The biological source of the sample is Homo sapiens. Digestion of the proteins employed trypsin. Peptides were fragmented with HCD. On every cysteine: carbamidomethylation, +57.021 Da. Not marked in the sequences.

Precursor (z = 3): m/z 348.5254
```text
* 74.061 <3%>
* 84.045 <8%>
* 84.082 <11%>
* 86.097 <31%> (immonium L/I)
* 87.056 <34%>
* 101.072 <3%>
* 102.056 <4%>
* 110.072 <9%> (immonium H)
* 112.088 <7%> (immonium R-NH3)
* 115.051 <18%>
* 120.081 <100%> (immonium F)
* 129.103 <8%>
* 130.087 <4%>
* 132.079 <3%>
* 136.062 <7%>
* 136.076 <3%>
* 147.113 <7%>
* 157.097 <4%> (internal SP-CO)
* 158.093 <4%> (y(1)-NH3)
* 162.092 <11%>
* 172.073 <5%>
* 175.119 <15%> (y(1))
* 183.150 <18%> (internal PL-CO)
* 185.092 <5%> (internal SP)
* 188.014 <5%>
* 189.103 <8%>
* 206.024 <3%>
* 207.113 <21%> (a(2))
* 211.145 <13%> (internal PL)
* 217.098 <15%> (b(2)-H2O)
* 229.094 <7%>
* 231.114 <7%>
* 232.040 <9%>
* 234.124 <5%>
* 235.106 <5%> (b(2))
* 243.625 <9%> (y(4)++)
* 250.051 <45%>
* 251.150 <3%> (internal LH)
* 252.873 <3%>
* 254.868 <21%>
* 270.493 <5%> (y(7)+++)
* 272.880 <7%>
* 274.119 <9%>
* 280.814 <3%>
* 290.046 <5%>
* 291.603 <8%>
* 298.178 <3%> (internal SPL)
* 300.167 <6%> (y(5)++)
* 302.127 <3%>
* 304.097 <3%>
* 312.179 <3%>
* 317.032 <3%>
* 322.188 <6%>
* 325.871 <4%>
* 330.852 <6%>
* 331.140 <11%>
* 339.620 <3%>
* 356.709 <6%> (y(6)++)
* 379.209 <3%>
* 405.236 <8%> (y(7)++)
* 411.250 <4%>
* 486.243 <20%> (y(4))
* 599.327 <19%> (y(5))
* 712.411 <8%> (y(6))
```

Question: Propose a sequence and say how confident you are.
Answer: FSPLLHSSR
Confidence: 99%